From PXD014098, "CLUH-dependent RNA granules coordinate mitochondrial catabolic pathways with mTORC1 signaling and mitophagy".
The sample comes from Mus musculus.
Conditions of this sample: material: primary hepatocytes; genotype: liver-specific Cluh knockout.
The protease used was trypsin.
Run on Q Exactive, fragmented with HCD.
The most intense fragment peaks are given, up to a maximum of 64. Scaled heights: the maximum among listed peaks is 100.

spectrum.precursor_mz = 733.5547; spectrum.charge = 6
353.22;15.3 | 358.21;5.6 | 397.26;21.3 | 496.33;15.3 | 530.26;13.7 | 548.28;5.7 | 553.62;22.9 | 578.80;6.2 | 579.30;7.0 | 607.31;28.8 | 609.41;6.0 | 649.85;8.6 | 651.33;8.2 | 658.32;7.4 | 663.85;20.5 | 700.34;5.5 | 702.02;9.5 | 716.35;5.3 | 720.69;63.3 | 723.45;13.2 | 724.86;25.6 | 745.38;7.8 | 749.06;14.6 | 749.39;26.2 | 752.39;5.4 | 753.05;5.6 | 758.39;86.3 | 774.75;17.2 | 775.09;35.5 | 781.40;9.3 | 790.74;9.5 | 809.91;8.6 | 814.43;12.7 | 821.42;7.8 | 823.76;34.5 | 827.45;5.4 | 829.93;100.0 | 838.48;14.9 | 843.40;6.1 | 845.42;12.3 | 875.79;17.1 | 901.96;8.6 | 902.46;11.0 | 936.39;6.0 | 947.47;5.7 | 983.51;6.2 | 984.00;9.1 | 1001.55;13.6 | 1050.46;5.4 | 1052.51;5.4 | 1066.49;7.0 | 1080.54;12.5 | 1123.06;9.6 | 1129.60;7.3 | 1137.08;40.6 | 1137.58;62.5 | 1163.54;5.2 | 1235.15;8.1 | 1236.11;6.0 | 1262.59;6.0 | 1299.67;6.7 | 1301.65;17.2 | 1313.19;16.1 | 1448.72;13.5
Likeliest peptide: TRAFITHGGTNGIYEAIYHGIPVVGIPLFGDQYDNIVHLK - 0.99
Mods: none | Calculated mass: 4395.2804 Da | Backbone bonds with an ion: 25 of 39 | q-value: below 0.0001 | Protein: UDP-glucuronosyltransferase (Ugt2b34, Q8K154) | Organism: Mus musculus | Order taken from the database: T1-H7, G8-N11, H19-G20, V24-G25, G30-D31, H38-K40
Annotated peaks:
353.22;15.3 internal PVVG | 358.21;5.6 internal PLF | 397.26;21.3 y3 | 496.33;15.3 y4 | 530.26;13.7 internal PLFGD | 548.28;5.7 unassigned | 553.62;22.9 y14^3+ | 578.80;6.2 b11^2+ | 579.30;7.0 b11^2+ M+1 | 607.31;28.8 b12^2+ | 609.41;6.0 y5 | 649.85;8.6 unassigned | 651.33;8.2 y11^2+ | 658.32;7.4 internal PLFGDQ | 663.85;20.5 b13^2+ | 700.34;5.5 unassigned | 702.02;9.5 unassigned | 716.35;5.3 y12-NH3^2+ | 720.69;63.3 b20^3+ | 723.45;13.2 y6 | 724.86;25.6 y12^2+ | 745.38;7.8 b14^2+ | 749.06;14.6 unassigned | 749.39;26.2 unassigned | 752.39;5.4 unassigned | 753.05;5.6 unassigned | 758.39;86.3 b21^3+ | 774.75;17.2 unassigned | 775.09;35.5 unassigned | 781.40;9.3 y13^2+ | 790.74;9.5 b22^3+ | 809.91;8.6 b15^2+ | 814.43;12.7 unassigned | 821.42;7.8 y14-NH3^2+ | 823.76;34.5 b23^3+ | 827.45;5.4 b7 | 829.93;100.0 y14^2+ | 838.48;14.9 y7 | 843.40;6.1 unassigned | 845.42;12.3 b16^2+ | 875.79;17.1 b25^3+ | 901.96;8.6 b17^2+ | 902.46;11.0 b17^2+ M+1 | 936.39;6.0 unassigned | 947.47;5.7 unassigned | 983.51;6.2 b18^2+ | 984.00;9.1 unassigned | 1001.55;13.6 y8 | 1050.46;5.4 unassigned | 1052.51;5.4 unassigned | 1066.49;7.0 unassigned | 1080.54;12.5 b20^2+ | 1123.06;9.6 unassigned | 1129.60;7.3 y9 | 1137.08;40.6 b21^2+ | 1137.58;62.5 b21^2+ M+1 | 1163.54;5.2 unassigned | 1235.15;8.1 b23^2+ | 1236.11;6.0 unassigned | 1262.59;6.0 unassigned | 1299.67;6.7 unassigned | 1301.65;17.2 y11 | 1313.19;16.1 b25^2+ | 1448.72;13.5 y12